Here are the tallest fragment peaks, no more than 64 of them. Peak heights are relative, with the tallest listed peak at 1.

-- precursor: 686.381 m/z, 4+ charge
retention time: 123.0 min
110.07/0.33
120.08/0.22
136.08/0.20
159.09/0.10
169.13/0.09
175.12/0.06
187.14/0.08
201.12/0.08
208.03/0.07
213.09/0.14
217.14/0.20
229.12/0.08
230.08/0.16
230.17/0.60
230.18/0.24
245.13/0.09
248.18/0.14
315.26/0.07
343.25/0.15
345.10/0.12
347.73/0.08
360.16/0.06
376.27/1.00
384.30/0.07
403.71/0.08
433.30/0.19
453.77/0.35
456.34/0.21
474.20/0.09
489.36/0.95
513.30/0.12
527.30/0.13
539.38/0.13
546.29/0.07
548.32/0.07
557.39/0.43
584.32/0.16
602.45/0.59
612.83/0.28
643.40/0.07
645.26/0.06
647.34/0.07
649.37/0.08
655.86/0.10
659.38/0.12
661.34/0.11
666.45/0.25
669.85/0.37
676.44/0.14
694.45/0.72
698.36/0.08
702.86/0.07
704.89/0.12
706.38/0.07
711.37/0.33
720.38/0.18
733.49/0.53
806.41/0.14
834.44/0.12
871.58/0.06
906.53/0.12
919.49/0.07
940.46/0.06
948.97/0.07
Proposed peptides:
1) (+229.16)-IITHPN(+0.98)FNGNTLDNDIMLIK(+229.16) (confidence 95%)
Modified residues: a TMT 6/10/11-plex tag on the N-terminus, deamidation on N6 and a TMT 6/10/11-plex tag on K20
Chemical formula: C117[13C]8H202N28[15N]2O36S
Matched intensity: 79%
Source protein: Trypsin (P00761)
Protein positions: 78-97
Precursor neutral mass: 2741.495 Da
Order taken from the database: P5-N6, L12-D13, N14-D15
Peak labels: immonium H = 110.07, immonium F = 120.08, internal-LD-CO = 201.12, internal-PN(+0.98) = 213.09, internal-IM-CO = 217.14, internal-LD = 229.12, internal-DN = 230.08, tag ion = 230.17, internal-IM = 245.13, a1 = 315.26, b1 = 343.25, internal-DND = 345.10, b4^2 = 347.73, internal-PN(+0.98)F = 360.16, y1 = 376.27, b6^2 = 453.77, b2 = 456.34, internal-PN(+0.98)FN = 474.20, y2 = 489.36, b7^2 = 527.30, b3-H2O = 539.38, b3 = 557.39, b8^2 = 584.32, y3 = 602.45, b9^2 = 612.83, internal-PN(+0.98)FNGN = 645.26, b10-NH3^2 = 661.34, a4 = 666.45, b10^2 = 669.85, b4-H2O = 676.44, b4 = 694.45, b11-H2O^2 = 711.37, b11^2 = 720.38, y4 = 733.49, b13^2 = 834.44, b6 = 906.53, b15-NH3^2 = 940.46, b15^2 = 948.97

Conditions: The biological material was derived from Homo sapiens. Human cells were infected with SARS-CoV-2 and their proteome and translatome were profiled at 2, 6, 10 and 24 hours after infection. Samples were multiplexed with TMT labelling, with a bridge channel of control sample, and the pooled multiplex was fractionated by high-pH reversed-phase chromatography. The sample: run type: fraction series; material: cells; fraction: 6. The proteins were cleaved with trypsin. Instrument = Q Exactive HF; fragmentation = HCD.